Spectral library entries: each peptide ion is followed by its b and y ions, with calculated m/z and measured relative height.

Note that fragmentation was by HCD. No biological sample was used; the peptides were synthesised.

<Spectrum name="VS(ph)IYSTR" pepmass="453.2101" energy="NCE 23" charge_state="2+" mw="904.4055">
<Mz>806.34 639.35 526.26 380.16 363.20 320.18 276.17 267.07 263.63 175.12</Mz>
<rel_int>0.360 0.420 1.000 0.030 0.350 0.050 0.050 0.210 0.050 0.050</rel_int>
<ion>"y6" "y5" "y4" "b3" "y3" "y5++" "y2" "b2" "y4++" "y1"</ion>
</Spectrum>

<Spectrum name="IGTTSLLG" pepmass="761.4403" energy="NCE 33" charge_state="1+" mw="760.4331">
<Mz>686.41 591.33 573.32 490.29 460.24 389.24 373.21 302.21 272.16 189.12 171.11</Mz>
<rel_int>0.310 0.034 1.000 0.034 0.759 0.052 0.138 0.052 0.138 0.155 0.052</rel_int>
<ion>"b7" "y6" "b6" "y5" "b5" "y4" "b4" "y3" "b3" "y2" "b2"</ion>
</Spectrum>

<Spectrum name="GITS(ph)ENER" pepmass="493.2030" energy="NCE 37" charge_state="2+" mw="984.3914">
<Mz>547.25 418.20 304.16 175.12 171.11</Mz>
<rel_int>0.450 0.890 0.260 1.000 0.550</rel_int>
<ion>"y4" "y3" "y2" "y1" "b2"</ion>
</Spectrum>

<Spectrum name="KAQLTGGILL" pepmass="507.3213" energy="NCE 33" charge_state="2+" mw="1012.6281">
<Mz>882.54 769.46 656.37 542.33 441.28 328.69 328.20 245.19 200.14 132.10</Mz>
<rel_int>0.220 1.000 0.450 0.050 0.060 0.010 0.040 0.310 0.020 0.410</rel_int>
<ion>"b9" "b8" "b7" "b5" "b4" "b7++" "b3" "y2" "b2" "y1"</ion>
</Spectrum>

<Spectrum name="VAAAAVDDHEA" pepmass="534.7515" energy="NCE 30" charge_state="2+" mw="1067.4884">
<Mz>898.39 827.35 756.32 685.28 586.21 483.29 471.18 449.70 414.18 384.22 378.66 356.16 343.14 313.19 242.15 171.11</Mz>
<rel_int>1.000 0.480 0.660 0.460 0.320 0.020 0.140 0.050 0.020 0.100 0.040 0.170 0.020 0.280 0.560 0.820</rel_int>
<ion>"y9" "y8" "y7" "y6" "y5" "b6" "y4" "y9++" "y8++" "b5" "y7++" "y3" "y6++" "b4" "b3" "b2"</ion>
</Spectrum>

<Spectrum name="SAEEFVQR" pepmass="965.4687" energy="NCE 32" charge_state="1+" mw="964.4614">
<Mz>807.40 678.36 663.30 564.23 549.31 417.16 402.25 303.18 288.12 175.12 159.08</Mz>
<rel_int>0.070 0.750 0.210 0.600 0.790 0.800 0.180 0.180 0.340 1.000 0.180</rel_int>
<ion>"y6" "y5" "b6" "b5" "y4" "b4" "y3" "y2" "b3" "y1" "b2"</ion>
</Spectrum>

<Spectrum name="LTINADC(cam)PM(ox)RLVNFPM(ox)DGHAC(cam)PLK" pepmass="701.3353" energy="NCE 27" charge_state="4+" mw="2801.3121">
<Mz>1402.62 1238.06 1181.03 1145.52 1141.51 1088.00 1007.99 897.42 897.08 886.08 885.41 863.40 848.38 825.71 807.89 788.36 787.69 782.40 764.01 757.88 751.35 725.67 672.33 651.32 644.79 590.96 588.32 571.26 517.28 442.27 391.70 357.25 215.14 147.11</Mz>
<rel_int>0.091 0.068 0.045 0.068 0.409 0.068 0.159 0.273 0.114 0.091 0.045 0.386 0.068 1.000 0.068 0.500 0.295 0.136 0.364 0.068 0.114 0.318 0.227 0.114 0.205 0.045 0.091 0.705 0.114 0.068 0.068 0.136 0.750 0.205</rel_int>
<ion>"y12" "y21++" "y20++" "y19++" "y10" "y18++" "y17++" "y8" "y23+++" "b23+++" "b8" "y22+++" "b22+++" "y21+++" "y14++" "b7" "y20+++" "y7" "y19+++" "b13++" "y13++" "y18+++" "y17+++" "b11++" "y11++" "y15+++" "y5" "y10++" "y4" "b4" "y7++" "y3" "b2" "y1"</ion>
</Spectrum>

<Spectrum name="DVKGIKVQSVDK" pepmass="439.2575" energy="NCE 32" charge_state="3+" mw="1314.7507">
<Mz>973.57 955.56 803.46 675.37 641.40 585.33 576.30 551.33 527.82 513.30 487.29 478.28 458.78 448.24 402.23 400.22 370.74 361.21 262.14 215.10 147.11</Mz>
<rel_int>0.080 0.120 0.230 0.380 0.070 0.070 0.370 1.000 0.130 0.170 0.870 0.120 0.080 0.400 0.320 0.210 0.060 0.070 0.510 0.160 0.370</rel_int>
<ion>"y9" "b9" "y7" "y6" "b6" "b11++" "y5" "y10++" "b10++" "b5" "y9++" "b9++" "y8++" "y4" "y7++" "b4" "b7++" "y3" "y2" "b2" "y1"</ion>
</Spectrum>